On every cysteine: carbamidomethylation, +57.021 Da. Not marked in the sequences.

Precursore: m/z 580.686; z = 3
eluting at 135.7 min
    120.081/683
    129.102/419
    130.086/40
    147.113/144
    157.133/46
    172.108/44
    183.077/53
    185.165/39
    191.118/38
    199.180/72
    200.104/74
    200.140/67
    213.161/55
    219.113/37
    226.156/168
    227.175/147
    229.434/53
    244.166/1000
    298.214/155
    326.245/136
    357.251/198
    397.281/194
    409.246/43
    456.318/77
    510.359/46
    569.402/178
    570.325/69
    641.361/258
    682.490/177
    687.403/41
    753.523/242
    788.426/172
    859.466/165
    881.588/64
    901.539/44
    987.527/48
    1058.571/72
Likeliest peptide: AKLGAEAFAQALLVIPK, 99%
Share of listed intensity explained: 94%; Taxon: Caenorhabditis elegans; Precursor neutral mass: 1739.036 Da; Residues whose order the peaks leave open: A1-K2, L3-E6
Interpreted peaks:
    120.081/683 immonium F
    129.102/419 y1-H2O
    130.086/40 y1-NH3
    147.113/144 y1
    157.133/46 unassigned
    172.108/44 int AQ-CO
    183.077/53 unassigned
    185.165/39 int LV-CO
    191.118/38 int AF-CO
    199.180/72 int LL-CO
    200.104/74 int AQ
    200.140/67 b2
    213.161/55 int LV
    219.113/37 int AF
    226.156/168 y2-H2O
    227.175/147 int LL
    229.434/53 unassigned
    244.166/1000 y2
    298.214/155 int ALL
    326.245/136 int LLV
    357.251/198 y3
    397.281/194 int ALLV
    409.246/43 unassigned
    456.318/77 y4
    510.359/46 unassigned
    569.402/178 y5
    570.325/69 b6
    641.361/258 b7
    682.490/177 y6
    687.403/41 unassigned
    753.523/242 y7
    788.426/172 b8
    859.466/165 b9
    881.588/64 y8
    901.539/44 unassigned
    987.527/48 b10
    1058.571/72 b11

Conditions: Sample origin: Caenorhabditis elegans. Young adult worms sonicated in PTS buffer; biotinylated proteins enriched on streptavidin agarose; reduced, alkylated, trypsin digested, detergent removed, C18 desalted. Recorded for this sample: material: whole animals, neuronal proteins labelled by TurboID; genotype: pan-neuronal pkc-1(A160E) gain of function; pan-neuronal TurboID; time: young adult; extract: streptavidin-enriched proteins, total peptides. Digestion: trypsin. Fragmentation was carried out by HCD, with Q Exactive HF as the instrument.